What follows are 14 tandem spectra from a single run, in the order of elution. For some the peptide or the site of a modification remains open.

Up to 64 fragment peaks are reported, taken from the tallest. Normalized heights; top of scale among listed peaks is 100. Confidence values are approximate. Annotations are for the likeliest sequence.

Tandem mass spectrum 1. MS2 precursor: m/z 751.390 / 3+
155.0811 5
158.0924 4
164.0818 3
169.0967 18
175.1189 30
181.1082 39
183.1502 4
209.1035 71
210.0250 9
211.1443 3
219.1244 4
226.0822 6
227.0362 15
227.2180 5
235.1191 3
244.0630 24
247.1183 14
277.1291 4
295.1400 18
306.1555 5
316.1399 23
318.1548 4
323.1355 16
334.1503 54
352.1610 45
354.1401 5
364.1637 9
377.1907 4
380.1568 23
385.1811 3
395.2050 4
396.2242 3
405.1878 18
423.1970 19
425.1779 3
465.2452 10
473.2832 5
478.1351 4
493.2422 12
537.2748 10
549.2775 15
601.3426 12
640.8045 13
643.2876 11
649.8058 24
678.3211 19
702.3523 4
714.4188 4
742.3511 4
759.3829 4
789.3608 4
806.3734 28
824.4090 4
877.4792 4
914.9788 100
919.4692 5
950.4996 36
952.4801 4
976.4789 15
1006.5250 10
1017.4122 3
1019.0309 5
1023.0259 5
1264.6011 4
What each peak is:
| m/z | ion |
|---|---|
| 175.1189 | y1 |
| 473.2832 | y4 |
| 601.3426 | y5 |
| 714.4188 | y6 |
| 877.4792 | y7 |
| 1006.5250 | y8 |
| 1264.6011 | y10 |
| 759.3829 | y12²⁺ |
| 914.9788 | y15²⁺ |
| 950.4996 | y16²⁺ |
| 1019.0309 | y17²⁺ |
| 158.0924 | y1-NH3 |
| 702.3523 | y11-NH3²⁺ |
| 306.1555 | internal HAP |
Best candidate: SKHAPLTPK[+27.9949]EEEYLQAQVR
Probability: 0.50
Not ruled out: SKHAPLT[+27.9949]PKEEEYLQAQVR (0.15)

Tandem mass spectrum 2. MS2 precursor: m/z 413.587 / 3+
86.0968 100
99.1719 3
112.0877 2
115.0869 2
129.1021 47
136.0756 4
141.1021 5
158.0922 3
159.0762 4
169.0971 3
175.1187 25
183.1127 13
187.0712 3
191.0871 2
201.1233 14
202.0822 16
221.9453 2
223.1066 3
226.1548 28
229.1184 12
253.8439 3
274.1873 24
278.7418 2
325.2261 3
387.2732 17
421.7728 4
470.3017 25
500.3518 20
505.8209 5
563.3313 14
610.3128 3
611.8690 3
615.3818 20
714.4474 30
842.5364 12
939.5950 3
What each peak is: no ion series assigned
Best candidate: no reliable match

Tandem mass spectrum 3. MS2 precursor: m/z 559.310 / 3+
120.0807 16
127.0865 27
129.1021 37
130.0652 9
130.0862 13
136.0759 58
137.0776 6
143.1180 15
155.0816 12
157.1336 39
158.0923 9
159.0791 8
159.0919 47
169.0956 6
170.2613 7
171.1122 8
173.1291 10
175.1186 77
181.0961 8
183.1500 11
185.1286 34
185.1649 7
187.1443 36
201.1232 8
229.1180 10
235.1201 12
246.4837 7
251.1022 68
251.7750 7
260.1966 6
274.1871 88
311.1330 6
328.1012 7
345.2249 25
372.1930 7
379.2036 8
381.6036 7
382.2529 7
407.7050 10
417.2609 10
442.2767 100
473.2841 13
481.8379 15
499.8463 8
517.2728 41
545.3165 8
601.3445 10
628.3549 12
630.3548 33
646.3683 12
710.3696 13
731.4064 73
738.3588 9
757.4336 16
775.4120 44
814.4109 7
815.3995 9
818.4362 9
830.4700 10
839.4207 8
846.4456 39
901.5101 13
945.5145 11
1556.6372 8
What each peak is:
| m/z | ion |
|---|---|
| 175.1186 | y1 |
| 274.1871 | y2 |
| 517.2728 | y4 |
| 630.3548 | y5 |
| 731.4064 | y6 |
| 830.4700 | y7 |
| 901.5101 | y8 |
| 417.2609 | b3 |
| 545.3165 | b4 |
| 646.3683 | b5 |
| 775.4120 | b6 |
| 846.4456 | b7 |
| 945.5145 | b8 |
| 158.0923 | y1-NH3 |
| 628.3549 | b5-H2O |
| 379.2036 | b6-H2O²⁺ |
| 120.0807 | Imm-F |
Best candidate: RFLQTEAVTLQDVR
Probability: 0.99
PTMs: none; Elemental formula: C73H122N22O23

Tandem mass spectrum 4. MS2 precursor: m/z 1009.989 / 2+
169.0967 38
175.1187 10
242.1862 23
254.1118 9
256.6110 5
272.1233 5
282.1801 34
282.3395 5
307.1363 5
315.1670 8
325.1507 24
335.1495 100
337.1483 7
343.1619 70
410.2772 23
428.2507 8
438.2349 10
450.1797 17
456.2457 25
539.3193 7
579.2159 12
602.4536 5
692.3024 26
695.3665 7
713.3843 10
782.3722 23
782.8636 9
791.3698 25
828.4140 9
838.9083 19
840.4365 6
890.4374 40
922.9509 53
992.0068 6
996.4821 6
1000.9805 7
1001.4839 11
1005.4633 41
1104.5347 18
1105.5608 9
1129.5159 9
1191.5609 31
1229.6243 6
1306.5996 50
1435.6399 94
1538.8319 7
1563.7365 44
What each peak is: no ion series assigned
Best candidate: no peptide assigned

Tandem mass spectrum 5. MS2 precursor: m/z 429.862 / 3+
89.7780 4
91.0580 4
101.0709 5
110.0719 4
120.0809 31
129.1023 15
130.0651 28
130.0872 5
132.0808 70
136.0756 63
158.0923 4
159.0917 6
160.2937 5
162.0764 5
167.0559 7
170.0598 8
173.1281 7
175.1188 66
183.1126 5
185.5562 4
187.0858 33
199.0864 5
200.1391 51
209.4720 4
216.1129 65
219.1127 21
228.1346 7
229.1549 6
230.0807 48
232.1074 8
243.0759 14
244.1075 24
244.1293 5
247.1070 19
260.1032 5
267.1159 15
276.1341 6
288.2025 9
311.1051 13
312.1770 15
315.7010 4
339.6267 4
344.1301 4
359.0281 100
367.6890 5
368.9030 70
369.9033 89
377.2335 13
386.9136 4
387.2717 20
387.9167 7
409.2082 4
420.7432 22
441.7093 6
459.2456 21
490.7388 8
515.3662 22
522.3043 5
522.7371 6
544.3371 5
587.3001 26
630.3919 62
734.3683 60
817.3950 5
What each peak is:
| m/z | ion |
|---|---|
| 175.1188 | y1 |
| 312.1770 | y2 |
| 459.2456 | y3 |
| 587.3001 | y4 |
| 734.3683 | y5 |
| 367.6890 | y5²⁺ |
| 522.7371 | y7²⁺ |
| 244.1075 | b2 |
| 158.0923 | y1-NH3 |
| 490.7388 | y7-CH4SO²⁺ |
| 216.1129 | a2 |
| 101.0709 | Imm-Q |
| 110.0719 | Imm-H |
| 120.0809 | Imm-F |
| 136.0756 | Imm-Y |
| 159.0917 | Imm-W |
Best candidate: GWYM[+15.9949]FQFHR
Probability: 0.98
PTMs: oxidation on M4; Elemental formula: C62H78N16O13S

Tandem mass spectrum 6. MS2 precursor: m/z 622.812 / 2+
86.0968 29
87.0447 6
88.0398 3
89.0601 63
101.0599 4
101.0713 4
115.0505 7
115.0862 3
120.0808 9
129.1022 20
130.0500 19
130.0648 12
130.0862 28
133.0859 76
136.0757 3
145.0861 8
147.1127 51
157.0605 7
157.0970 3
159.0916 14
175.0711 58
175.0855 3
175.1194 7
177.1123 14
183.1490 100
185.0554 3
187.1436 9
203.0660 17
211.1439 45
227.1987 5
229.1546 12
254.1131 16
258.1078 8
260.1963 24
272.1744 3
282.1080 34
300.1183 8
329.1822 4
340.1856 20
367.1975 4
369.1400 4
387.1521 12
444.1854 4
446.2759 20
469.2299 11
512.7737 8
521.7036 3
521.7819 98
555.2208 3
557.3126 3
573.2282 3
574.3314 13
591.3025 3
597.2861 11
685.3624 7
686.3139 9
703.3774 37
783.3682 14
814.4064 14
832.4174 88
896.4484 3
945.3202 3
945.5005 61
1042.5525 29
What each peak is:
| m/z | ion |
|---|---|
| 147.1127 | y1 |
| 260.1963 | y2 |
| 446.2759 | y3 |
| 574.3314 | y4 |
| 703.3774 | y5 |
| 832.4174 | y6 |
| 945.5005 | y7 |
| 1042.5525 | y8 |
| 521.7819 | y8²⁺ |
| 203.0660 | b2 |
| 300.1183 | b3 |
| 129.1022 | y1-H2O |
| 130.0862 | y1-NH3 |
| 557.3126 | y4-NH3 |
| 685.3624 | y5-H2O |
| 814.4064 | y6-H2O |
| 512.7737 | y8-H2O²⁺ |
| 185.0554 | b2-H2O |
| 282.1080 | b3-H2O |
| 88.0398 | a1 |
| 175.0711 | a2 |
| 183.1490 | internal PL-CO |
| 211.1439 | internal PL |
| 258.1078 | internal EQ |
| 340.1856 | internal PLE |
| 369.1400 | internal EEQ-H2O |
| 387.1521 | internal EEQ |
| 444.1854 | internal EQW |
| 469.2299 | internal PLEE |
| 573.2282 | internal EEQW |
| 597.2861 | internal PLEEQ |
| 783.3682 | internal PLEEQW |
| 86.0968 | Imm-L/I |
| 101.0713 | Imm-Q |
| 159.0916 | Imm-W |
Best candidate: DSPLEEQWLK
Probability: 0.99
PTMs: none; Elemental formula: C56H85N13O19

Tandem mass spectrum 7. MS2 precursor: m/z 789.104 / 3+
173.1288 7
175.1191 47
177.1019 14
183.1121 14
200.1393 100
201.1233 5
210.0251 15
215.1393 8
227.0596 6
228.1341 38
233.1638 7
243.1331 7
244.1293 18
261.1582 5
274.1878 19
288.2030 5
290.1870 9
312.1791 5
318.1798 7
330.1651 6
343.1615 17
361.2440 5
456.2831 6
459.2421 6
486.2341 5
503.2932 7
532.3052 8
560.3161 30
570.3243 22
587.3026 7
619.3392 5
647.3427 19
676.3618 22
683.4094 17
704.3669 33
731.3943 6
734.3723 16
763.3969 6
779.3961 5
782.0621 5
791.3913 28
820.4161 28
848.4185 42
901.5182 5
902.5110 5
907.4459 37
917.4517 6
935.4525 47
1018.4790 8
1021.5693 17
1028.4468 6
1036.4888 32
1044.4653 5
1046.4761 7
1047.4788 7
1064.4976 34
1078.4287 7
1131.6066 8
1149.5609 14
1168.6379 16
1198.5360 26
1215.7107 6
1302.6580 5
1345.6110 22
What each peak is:
| m/z | ion |
|---|---|
| 361.2440 | y3 |
| 532.3052 | y6 |
| 619.3392 | y7 |
| 676.3618 | y8 |
| 763.3969 | y9 |
| 820.4161 | y10 |
| 907.4459 | y11 |
| 1036.4888 | y12 |
| 228.1341 | b2 |
| 343.1615 | b3 |
| 570.3243 | b5 |
| 683.4094 | b6 |
| 1215.7107 | b11 |
| 201.1233 | y4-NH3²⁺ |
| 1018.4790 | y12-H2O |
| 200.1393 | a2 |
| 318.1798 | internal LGF |
| 330.1651 | internal LES |
| 456.2831 | internal IDKV |
Best candidate: NIDKVLKSLGFLESGSGSGGGTLK selected as M+1
Probability: 0.99
PTMs: none; Elemental formula: C103H174N28O35

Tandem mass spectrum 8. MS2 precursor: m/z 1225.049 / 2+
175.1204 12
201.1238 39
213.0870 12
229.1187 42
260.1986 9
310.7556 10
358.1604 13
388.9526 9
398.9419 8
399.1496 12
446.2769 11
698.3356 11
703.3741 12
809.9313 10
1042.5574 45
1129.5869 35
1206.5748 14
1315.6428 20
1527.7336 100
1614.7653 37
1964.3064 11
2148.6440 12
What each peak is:
| m/z | ion |
|---|---|
| 260.1986 | y2 |
| 446.2769 | y3 |
| 703.3741 | y5 |
| 1042.5574 | y8 |
| 1129.5869 | y9 |
| 1315.6428 | y11 |
| 1527.7336 | y13 |
| 1614.7653 | y14 |
| 229.1187 | b2 |
| 358.1604 | b3 |
| 201.1238 | a2 |
| 213.0870 | internal PD |
| 399.1496 | internal PDAD |
Best candidate: DLETSDSSSPDADSPLEEQWLK
Probability: 0.90
PTMs: none; Elemental formula: C103H157N25O44

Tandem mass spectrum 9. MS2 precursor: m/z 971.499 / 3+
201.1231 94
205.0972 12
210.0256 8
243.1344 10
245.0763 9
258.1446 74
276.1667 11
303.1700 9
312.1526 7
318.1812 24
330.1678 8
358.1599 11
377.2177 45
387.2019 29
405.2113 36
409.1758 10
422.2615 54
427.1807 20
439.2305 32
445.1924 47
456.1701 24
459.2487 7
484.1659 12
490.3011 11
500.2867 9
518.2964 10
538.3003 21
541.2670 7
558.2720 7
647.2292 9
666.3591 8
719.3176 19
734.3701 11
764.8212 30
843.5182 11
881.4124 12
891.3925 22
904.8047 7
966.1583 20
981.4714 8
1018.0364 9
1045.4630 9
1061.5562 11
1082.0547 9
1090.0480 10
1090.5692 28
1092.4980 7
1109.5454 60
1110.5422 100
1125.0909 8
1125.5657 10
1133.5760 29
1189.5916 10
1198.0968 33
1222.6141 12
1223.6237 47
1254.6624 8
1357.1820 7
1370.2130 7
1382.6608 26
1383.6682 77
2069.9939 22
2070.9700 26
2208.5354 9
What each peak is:
| m/z | ion |
|---|---|
| 843.5182 | y7 |
| 422.2615 | y7²⁺ |
| 1018.0364 | y19²⁺ |
| 1061.5562 | y20²⁺ |
| 1090.0480 | y21²⁺ |
| 1133.5760 | y22²⁺ |
| 1198.0968 | y23²⁺ |
| 201.1231 | b2 |
| 258.1446 | b3 |
| 405.2113 | b4 |
| 518.2964 | b5 |
| 734.3701 | b7 |
| 2069.9939 | b21 |
| 666.3591 | y11-H2O²⁺ |
| 1189.5916 | y23-NH3²⁺ |
| 387.2019 | b4-H2O |
| 500.2867 | b5-H2O |
| 377.2177 | a4 |
| 490.3011 | a5 |
| 312.1526 | internal LES-H2O |
| 318.1812 | internal LGF |
| 330.1678 | internal LES |
| 445.1924 | internal EDVT |
Best candidate: SLGFLESGSGSGGGTLK[+27.9949]YVEDVTNVVRR
Probability: 0.15
Not ruled out: SLGFLESGSGSGGGT[+27.9949]LKYVEDVTNVVRR (0.15); SLGFLESGSGS[+27.9949]GGGTLKYVEDVTNVVRR (0.10)

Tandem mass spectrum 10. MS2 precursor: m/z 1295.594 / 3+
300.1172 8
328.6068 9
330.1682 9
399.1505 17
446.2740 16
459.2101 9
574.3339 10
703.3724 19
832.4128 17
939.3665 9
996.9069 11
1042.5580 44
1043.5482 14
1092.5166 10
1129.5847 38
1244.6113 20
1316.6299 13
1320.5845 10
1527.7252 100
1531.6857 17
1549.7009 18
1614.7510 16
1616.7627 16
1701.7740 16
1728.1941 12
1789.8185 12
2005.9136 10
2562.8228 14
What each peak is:
| m/z | ion |
|---|---|
| 446.2740 | y3 |
| 574.3339 | y4 |
| 703.3724 | y5 |
| 832.4128 | y6 |
| 1042.5580 | y8 |
| 1129.5847 | y9 |
| 1244.6113 | y10 |
| 1527.7252 | y13 |
| 1614.7510 | y14 |
| 1701.7740 | y15 |
| 1549.7009 | b14 |
| 1531.6857 | b14-H2O |
| 300.1172 | internal SPD |
| 399.1505 | internal PDAD |
Best candidate: ETPSSC[+57.0215]SKTLETLDLETSDSSSPDADSPLEEQWLK selected as M+2
Probability: 0.90
PTMs: carbamidomethylation on C6; Elemental formula: C162H256N40O68S

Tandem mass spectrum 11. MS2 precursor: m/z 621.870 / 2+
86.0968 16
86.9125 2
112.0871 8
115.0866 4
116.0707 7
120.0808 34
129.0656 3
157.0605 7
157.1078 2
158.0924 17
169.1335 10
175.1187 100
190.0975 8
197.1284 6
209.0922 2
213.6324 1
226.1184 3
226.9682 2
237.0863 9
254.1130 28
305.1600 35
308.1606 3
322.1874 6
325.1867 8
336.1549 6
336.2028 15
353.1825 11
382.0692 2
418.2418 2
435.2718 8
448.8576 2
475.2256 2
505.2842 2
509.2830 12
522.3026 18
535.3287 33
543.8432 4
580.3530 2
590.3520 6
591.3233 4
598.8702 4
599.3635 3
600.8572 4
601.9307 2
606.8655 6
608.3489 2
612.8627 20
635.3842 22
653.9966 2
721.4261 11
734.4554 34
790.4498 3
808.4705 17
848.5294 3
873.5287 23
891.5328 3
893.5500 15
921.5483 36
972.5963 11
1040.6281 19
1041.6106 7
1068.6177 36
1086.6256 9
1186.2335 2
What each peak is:
| m/z | ion |
|---|---|
| 175.1187 | y1 |
| 322.1874 | y2 |
| 435.2718 | y3 |
| 522.3026 | y4 |
| 635.3842 | y5 |
| 734.4554 | y6 |
| 543.8432 | y9²⁺ |
| 157.0605 | b1 |
| 254.1130 | b2 |
| 353.1825 | b3 |
| 509.2830 | b4 |
| 608.3489 | b5 |
| 721.4261 | b6 |
| 808.4705 | b7 |
| 921.5483 | b8 |
| 1068.6177 | b9 |
| 157.1078 | y1-H2O |
| 158.0924 | y1-NH3 |
| 305.1600 | y2-NH3 |
| 418.2418 | y3-NH3 |
| 873.5287 | y7-NH3 |
| 972.5963 | y8-NH3 |
| 535.3287 | y9-NH3²⁺ |
| 237.0863 | b2-NH3 |
| 336.1549 | b3-NH3 |
| 591.3233 | b5-NH3 |
| 790.4498 | b7-H2O |
| 129.0656 | a1 |
| 226.1184 | a2 |
| 325.1867 | a3 |
| 580.3530 | a5 |
| 893.5500 | a8 |
| 1040.6281 | a9 |
| 612.8627 | p-H2O²⁺ |
| 169.1335 | internal PV-CO |
| 197.1284 | internal PV |
| 86.0968 | Imm-L/I |
| 112.0871 | Imm-R-NH3 |
| 120.0808 | Imm-F |
Best candidate: [+27.9949]-QPVRVLSLFR
Probability: 0.85
PTMs: formylation on the N-terminus; Elemental formula: C57H95N17O14

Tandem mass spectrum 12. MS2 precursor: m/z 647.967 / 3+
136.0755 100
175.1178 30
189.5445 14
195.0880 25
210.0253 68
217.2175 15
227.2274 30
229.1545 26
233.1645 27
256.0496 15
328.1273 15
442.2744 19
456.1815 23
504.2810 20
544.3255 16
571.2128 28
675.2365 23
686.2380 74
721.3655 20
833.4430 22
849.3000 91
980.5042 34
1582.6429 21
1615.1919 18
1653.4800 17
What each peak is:
| m/z | ion |
|---|---|
| 456.1815 | y4 |
| 571.2128 | y5 |
| 686.2380 | y6 |
| 849.3000 | y7 |
| 504.2810 | b4 |
| 833.4430 | b7 |
| 980.5042 | b8 |
| 195.0880 | internal GH |
| 136.0755 | Imm-Y |
Best candidate: DKFLESLFLYDDDGHQ
Probability: 0.90
PTMs: none; Elemental formula: C88H124N20O30

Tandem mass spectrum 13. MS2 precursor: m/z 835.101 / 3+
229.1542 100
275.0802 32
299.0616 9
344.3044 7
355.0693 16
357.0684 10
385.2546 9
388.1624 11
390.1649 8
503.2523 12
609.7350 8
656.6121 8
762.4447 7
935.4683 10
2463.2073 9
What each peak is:
| m/z | ion |
|---|---|
| 229.1542 | y2 |
| 275.0802 | b2 |
| 388.1624 | b3 |
Best candidate: NC[+57.0215]LLPLREYFKYFSQNSLPL selected as M+1
Probability: 0.50
Not ruled out: NC[+57.0215]LLPLREYFKYFSQN[+0.9840]SLPL (0.05)

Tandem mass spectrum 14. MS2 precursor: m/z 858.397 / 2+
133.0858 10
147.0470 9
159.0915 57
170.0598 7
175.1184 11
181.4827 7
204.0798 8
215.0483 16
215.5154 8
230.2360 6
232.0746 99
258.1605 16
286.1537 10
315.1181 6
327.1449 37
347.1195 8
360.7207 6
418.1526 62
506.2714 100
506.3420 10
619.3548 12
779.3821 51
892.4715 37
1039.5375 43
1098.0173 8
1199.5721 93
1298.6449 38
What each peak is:
| m/z | ion |
|---|---|
| 175.1184 | y1 |
| 506.2714 | y4 |
| 619.3548 | y5 |
| 779.3821 | y6 |
| 892.4715 | y7 |
| 1039.5375 | y8 |
| 1199.5721 | y9 |
| 1298.6449 | y10 |
| 232.0746 | b2 |
| 418.1526 | b3 |
| 204.0798 | a2 |
| 258.1605 | internal WV-CO |
| 286.1537 | internal WV |
| 347.1195 | internal C[+57.0215]W |
| 159.0915 | Imm-W |
Best candidate: AC[+57.0215]WVC[+57.0215]FLC[+57.0215]LPFSR
Probability: 0.99
PTMs: carbamidomethylation on C2, carbamidomethylation on C5 and carbamidomethylation on C8; Elemental formula: C78H114N20O18S3

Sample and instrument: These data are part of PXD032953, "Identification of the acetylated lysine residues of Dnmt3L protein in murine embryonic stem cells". Species: Mus musculus. The study profiles post-translational modifications, especially lysine acetylation, of FLAG-tagged Dnmt3L immunoprecipitated from mouse embryonic stem cells. The aim is to find acetylated lysines that control Dnmt3L protein stability and the cells' developmental potential. A single gel-LC-MS/MS run is deposited. Sample conditions: strain: embryonic stem cells; material: FLAG immunoprecipitate, gel band near 50 kDa; extract: anti-FLAG immunoprecipitation, in-gel trypsin/LysC digest. Digested with trypsin. The mass spectrometer was Q Exactive.